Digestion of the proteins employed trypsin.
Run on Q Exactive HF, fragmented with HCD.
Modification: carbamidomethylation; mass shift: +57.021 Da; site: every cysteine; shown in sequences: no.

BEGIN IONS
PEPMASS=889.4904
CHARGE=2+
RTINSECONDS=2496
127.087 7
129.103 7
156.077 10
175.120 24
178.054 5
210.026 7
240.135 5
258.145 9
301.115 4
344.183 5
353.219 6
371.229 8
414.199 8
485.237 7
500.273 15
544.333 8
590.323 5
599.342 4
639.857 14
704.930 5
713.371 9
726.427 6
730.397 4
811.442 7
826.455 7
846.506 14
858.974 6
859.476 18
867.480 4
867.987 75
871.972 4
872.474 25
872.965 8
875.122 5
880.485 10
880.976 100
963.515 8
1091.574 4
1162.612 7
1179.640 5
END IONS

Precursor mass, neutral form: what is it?
M = (m/z − 1.00728) × 2 = 1776.966 Da.

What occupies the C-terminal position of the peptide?
Arginine (R).

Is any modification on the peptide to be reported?
Yes, it is modified: carbamylation on the N-terminus.

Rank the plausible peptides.
(+43.01)-LTLEVAQHLGENRVR (prob. 85%)

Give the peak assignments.
129.103 is a1; 175.120 is y1; 240.135 is b2-H2O; 258.145 is b2; 301.115 is int. GEN; 344.183 is int. TLE; 353.219 is b3-H2O; 371.229 is b3; 414.199 is int. LGEN; 500.273 is b4; 544.333 is y4; 590.323 is y10(2+); 599.342 is b5; 639.857 is y11(2+); 713.371 is y6-NH3; 730.397 is y6; 811.442 is y14(2+); 826.455 is y7-NH3; 880.485 is p-H2O(2+); 880.976 is p-NH3(2+); 963.515 is y8-NH3; 1091.574 is y9-NH3; 1162.612 is y10-NH3; 1179.640 is y10

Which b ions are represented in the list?
b2, b3, b4 and b5.

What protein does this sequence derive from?
ATP synthase subunit beta (atpD, A0A0S4KNY5), residues 47 to 61.

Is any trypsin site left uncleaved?
Yes, 1: after R13.